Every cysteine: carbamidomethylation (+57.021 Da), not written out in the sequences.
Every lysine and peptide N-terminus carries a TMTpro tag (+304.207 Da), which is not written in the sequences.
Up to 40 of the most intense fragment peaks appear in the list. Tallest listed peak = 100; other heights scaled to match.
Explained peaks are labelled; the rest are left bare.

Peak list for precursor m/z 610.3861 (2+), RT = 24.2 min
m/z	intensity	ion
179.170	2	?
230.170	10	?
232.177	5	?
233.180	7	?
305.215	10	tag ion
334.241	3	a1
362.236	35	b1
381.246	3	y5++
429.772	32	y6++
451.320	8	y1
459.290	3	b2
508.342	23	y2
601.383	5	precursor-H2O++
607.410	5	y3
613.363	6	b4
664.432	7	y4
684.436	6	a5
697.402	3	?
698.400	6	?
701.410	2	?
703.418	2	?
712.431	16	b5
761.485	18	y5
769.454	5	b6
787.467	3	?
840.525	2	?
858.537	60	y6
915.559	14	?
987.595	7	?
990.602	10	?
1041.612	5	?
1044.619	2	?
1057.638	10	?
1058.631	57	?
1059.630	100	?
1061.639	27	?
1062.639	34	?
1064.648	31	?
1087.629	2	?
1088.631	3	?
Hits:
1) GPPGVGK | secure, 99%
PTMs: only the fixed ones
Precursor error: -0.4 ppm
Share of listed intensity explained: 42%
Bonds covered: 6 of 6
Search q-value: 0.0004
Neutral mass: 1218.758 Da

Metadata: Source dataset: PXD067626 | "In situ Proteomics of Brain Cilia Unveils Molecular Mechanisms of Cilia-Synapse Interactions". The sample was obtained from Mus musculus. The proteins underwent trypsin digestion. MS/MS fragmentation: HCD.